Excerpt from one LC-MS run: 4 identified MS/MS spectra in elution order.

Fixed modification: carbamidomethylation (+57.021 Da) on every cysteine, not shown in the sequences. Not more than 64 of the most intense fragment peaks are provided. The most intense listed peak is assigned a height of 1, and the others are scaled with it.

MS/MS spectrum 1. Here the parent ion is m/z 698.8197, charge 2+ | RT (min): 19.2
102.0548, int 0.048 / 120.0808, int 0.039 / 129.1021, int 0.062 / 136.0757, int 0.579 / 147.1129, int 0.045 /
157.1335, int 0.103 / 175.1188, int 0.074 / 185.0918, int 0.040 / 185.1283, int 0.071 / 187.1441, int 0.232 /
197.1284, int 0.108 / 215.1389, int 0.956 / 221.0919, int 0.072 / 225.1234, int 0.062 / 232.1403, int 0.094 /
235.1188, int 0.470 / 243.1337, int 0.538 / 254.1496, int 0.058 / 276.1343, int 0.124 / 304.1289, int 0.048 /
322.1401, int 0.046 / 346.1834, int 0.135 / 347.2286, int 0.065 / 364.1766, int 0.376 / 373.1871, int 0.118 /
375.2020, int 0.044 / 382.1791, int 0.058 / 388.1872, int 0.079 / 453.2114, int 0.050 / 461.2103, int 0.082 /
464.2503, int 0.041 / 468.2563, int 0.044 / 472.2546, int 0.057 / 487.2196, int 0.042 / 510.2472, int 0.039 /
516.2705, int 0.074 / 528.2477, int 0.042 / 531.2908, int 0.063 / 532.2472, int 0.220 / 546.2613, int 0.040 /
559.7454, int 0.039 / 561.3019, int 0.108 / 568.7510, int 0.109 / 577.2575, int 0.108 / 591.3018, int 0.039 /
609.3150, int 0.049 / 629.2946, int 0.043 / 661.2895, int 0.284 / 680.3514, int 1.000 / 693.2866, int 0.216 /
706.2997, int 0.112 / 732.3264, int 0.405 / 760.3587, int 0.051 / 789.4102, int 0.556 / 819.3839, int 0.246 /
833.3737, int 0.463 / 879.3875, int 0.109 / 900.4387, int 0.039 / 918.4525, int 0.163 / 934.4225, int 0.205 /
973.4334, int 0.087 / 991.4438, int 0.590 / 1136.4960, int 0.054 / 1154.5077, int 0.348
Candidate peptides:
- ELYGTTAEAN[Deamidated]NGR 95%
Share of listed intensity explained: 51%; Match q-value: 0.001; Neutral mass: 1395.625 Da; Residues whose order the peaks leave open: E1-L2
Interpreted peaks:
a1 102.0548
immonium Y 136.0757
y1 175.1188
a2 215.1389
YG internal 221.0919
b2-H2O 225.1234
y2 232.1403
b2 243.1337
y6-H2O^2 322.1401
y3 346.1834
b3-H2O 388.1872
y4 461.2103
y10-H2O^2 487.2196
y5 532.2472
b5-H2O 546.2613
y11-H2O^2 568.7510
y6 661.2895
y7 732.3264
y8 833.3737
y9 934.4225
y10-H2O 973.4334
y10 991.4438
y11-H2O 1136.4960
y11 1154.5077

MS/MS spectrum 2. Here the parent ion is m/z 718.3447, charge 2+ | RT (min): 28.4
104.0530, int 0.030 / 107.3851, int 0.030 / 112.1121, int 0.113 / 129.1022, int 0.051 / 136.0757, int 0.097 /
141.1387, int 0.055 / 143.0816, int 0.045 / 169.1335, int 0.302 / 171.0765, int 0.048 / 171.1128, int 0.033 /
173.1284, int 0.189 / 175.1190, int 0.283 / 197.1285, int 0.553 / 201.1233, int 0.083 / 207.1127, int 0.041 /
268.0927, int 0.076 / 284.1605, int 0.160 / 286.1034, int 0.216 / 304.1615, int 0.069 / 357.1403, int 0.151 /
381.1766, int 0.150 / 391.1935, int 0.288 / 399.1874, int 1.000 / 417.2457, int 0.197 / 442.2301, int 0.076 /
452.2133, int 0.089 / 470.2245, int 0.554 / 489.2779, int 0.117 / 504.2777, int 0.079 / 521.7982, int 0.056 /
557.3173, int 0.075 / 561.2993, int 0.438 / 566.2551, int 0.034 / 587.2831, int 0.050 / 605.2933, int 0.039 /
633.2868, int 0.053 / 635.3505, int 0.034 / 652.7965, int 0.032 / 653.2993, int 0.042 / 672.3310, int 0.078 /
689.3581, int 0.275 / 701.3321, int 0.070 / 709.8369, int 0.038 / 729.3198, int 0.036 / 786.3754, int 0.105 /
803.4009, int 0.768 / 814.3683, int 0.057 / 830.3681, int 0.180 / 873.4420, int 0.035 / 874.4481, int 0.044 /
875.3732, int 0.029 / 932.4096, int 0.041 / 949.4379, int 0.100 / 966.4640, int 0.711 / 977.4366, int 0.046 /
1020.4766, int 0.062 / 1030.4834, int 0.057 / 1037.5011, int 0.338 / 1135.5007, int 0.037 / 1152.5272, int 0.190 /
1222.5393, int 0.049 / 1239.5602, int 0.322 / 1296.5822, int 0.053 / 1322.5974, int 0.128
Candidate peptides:
- [Delta:H(2)C(2)]-IGSDAYNQGLSER 90%
Share of listed intensity explained: 79%; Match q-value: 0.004; Neutral mass: 1434.675 Da; Residues whose order the peaks leave open: none
Interpreted peaks:
a1 112.1121
immonium Y 136.0757
a2 169.1335
GL internal 171.1128
LS-CO internal 173.1284
y1 175.1190
b2 197.1285
LS internal 201.1233
b3 284.1605
y2 304.1615
b4-H2O 381.1766
y3 391.1935
b4 399.1874
a5 442.2301
b5-H2O 452.2133
b5 470.2245
y4 504.2777
y5 561.2993
a6 605.2933
b6 633.2868
y6-NH3 672.3310
y6 689.3581
prec-NH3^2 709.8369
b7-H2O 729.3198
y7-NH3 786.3754
y7 803.4009
b9 932.4096
y8-NH3 949.4379
y8 966.4640
y9-NH3 1020.4766
y9 1037.5011
y10-NH3 1135.5007
y10 1152.5272
y11-NH3 1222.5393
y11 1239.5602
y12 1296.5822

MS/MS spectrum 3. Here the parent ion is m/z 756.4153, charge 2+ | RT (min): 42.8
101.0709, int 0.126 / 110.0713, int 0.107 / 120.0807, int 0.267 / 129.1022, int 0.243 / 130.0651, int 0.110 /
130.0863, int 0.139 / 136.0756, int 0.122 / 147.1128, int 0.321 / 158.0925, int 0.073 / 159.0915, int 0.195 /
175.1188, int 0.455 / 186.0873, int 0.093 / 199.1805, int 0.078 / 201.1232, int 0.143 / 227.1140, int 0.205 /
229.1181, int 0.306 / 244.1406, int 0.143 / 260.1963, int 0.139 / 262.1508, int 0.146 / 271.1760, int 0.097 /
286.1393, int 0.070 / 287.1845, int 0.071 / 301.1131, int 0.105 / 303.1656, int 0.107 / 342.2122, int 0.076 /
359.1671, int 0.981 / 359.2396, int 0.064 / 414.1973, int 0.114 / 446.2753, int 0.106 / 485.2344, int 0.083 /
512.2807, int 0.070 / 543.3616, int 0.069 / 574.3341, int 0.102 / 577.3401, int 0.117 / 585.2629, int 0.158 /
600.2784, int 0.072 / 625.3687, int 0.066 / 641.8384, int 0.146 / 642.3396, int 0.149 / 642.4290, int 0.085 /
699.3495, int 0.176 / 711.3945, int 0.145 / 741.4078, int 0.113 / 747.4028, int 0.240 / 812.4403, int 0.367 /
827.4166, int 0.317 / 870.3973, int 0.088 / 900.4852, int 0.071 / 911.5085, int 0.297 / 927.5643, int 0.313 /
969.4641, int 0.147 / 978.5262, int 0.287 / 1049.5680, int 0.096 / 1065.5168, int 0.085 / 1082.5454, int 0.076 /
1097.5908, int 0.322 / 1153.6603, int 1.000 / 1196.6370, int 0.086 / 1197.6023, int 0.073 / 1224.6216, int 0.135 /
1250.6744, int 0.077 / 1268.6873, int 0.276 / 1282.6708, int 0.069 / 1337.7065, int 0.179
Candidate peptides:
- SRN[Deamidated]PEGDIVLAALR 99%
Share of listed intensity explained: 50%; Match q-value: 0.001; Neutral mass: 1510.816 Da; Residues whose order the peaks leave open: S1-R2, P4-E5, G6-I8
Interpreted peaks:
y1-NH3 158.0925
y1 175.1188
DI-CO internal 201.1232
b2-NH3 227.1140
DI internal 229.1181
b2 244.1406
y2-NH3 271.1760
GDI internal 286.1393
y3-NH3 342.2122
b3 359.1671
y3 359.2396
b9^2 485.2344
y5 543.3616
b5 585.2629
y6 642.4290
prec-H2O^2 747.4028
b8 870.3973
y9 927.5643
b9 969.4641
b10-NH3 1065.5168
b10 1082.5454
y11 1153.6603
b12 1224.6216
y12-H2O 1250.6744
y12 1268.6873
b13 1337.7065

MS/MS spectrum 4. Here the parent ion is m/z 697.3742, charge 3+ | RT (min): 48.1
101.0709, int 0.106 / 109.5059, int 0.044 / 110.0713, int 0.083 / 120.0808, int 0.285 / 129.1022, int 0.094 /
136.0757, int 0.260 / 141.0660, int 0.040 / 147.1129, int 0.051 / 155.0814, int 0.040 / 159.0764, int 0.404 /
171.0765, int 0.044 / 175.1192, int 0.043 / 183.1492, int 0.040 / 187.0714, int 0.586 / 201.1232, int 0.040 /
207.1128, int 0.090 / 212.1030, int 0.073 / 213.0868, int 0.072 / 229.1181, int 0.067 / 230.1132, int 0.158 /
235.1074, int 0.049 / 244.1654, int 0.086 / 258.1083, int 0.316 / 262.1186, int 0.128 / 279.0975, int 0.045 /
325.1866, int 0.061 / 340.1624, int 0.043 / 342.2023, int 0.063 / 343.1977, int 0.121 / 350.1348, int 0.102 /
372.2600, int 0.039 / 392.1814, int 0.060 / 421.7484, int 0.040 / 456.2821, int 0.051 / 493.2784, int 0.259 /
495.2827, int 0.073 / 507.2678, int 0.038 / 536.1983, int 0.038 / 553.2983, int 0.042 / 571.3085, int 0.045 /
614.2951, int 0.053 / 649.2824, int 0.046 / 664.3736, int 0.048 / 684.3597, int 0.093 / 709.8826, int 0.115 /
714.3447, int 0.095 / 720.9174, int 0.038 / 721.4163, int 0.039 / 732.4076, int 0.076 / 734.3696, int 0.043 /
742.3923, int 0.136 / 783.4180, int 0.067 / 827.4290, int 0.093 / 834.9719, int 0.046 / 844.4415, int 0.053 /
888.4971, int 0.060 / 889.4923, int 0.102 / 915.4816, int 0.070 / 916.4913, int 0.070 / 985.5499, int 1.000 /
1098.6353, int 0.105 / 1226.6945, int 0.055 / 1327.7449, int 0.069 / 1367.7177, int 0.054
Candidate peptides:
- DAAYDLLTQIPGVTCVKPK with an M+1 precursor 99%
Share of listed intensity explained: 69%; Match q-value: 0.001; Neutral mass: 2089.101 Da (M+1 peak); Residues whose order the peaks leave open: D1-A2, G12-V13, T14-V16
Interpreted peaks:
immonium Q 101.0709
y1-H2O 129.1022
immonium Y 136.0757
y1 147.1129
PG internal 155.0814
a2 159.0764
b2 187.0714
VT internal 201.1232
AY-CO internal 207.1128
DL internal 229.1181
a3 230.1132
AY internal 235.1074
y2 244.1654
b3 258.1083
YD internal 279.0975
LTQ-H2O internal 325.1866
DLL internal 342.2023
LTQ internal 343.1977
AYD internal 350.1348
y3 372.2600
YDL internal 392.1814
LLTQ internal 456.2821
y9^2 493.2784
b5 536.1983
PGVTCV internal 614.2951
b6 649.2824
y12^2 664.3736
y13^2 720.9174
y13^2 isotope 721.4163
y6 732.4076
y15^2 834.9719
y8 888.4971
y9 985.5499
y10 1098.6353
y11 1226.6945
y12 1327.7449

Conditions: Enzymatic digestion was performed using trypsin. The mass spectrometer used was Orbitrap Exploris 480, with HCD as the fragmentation method.